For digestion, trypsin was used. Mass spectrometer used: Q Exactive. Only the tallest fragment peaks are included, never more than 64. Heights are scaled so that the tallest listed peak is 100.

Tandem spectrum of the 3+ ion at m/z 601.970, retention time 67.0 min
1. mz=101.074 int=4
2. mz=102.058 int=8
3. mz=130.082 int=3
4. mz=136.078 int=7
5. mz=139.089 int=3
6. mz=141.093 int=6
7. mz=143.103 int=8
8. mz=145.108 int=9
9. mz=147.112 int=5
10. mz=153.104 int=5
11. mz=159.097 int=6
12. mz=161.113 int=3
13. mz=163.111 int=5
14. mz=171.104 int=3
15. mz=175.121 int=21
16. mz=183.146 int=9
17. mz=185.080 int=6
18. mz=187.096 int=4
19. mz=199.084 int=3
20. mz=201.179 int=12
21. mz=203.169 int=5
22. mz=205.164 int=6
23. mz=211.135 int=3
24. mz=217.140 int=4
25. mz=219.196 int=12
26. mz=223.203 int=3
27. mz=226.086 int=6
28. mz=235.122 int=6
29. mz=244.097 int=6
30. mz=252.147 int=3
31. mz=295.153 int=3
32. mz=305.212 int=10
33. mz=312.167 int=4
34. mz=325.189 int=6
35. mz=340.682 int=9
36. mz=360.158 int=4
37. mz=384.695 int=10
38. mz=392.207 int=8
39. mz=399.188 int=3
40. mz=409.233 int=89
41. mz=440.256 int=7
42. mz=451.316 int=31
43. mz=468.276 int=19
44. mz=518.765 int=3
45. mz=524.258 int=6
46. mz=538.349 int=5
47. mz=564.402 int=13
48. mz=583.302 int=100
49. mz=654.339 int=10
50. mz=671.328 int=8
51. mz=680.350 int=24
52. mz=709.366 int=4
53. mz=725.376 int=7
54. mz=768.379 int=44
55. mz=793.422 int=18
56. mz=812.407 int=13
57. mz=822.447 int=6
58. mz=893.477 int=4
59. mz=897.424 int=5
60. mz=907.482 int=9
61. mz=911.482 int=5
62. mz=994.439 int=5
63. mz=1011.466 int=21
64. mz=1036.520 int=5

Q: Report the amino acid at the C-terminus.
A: R, that is, arginine.

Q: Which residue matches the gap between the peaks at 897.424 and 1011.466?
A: The spacing of 114.042 matches asparagine (N), whose residue mass is 114.043.

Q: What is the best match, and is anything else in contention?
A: {"[iTRAQ8plex]-YDPINEPFDPHR": "firm"}

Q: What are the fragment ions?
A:
| m/z | ion |
|---|---|
| 175.121 | y1 |
| 409.233 | y3 |
| 524.258 | y4 |
| 671.328 | y5 |
| 768.379 | y6 |
| 384.695 | y6^2+ |
| 897.424 | y7 |
| 1011.466 | y8 |
| 468.276 | b1 |
| 583.302 | b2 |
| 680.350 | b3 |
| 907.482 | b5 |
| 1036.520 | b6 |
| 295.153 | y2-NH3 |
| 392.207 | y3-NH3 |
| 994.439 | y8-NH3 |
| 325.189 | internal PIN |
| 360.158 | internal PFD |
| 136.078 | Y immonium |
| 305.212 | cleaved tag |

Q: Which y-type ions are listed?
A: y1, y3, y4, y5, y6, y7 and y8.

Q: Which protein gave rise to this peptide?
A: GrpE protein homolog (Lalb_Chr04g0248181, A0A6A4QKQ3, Lupinus albus), residues 276 to 287.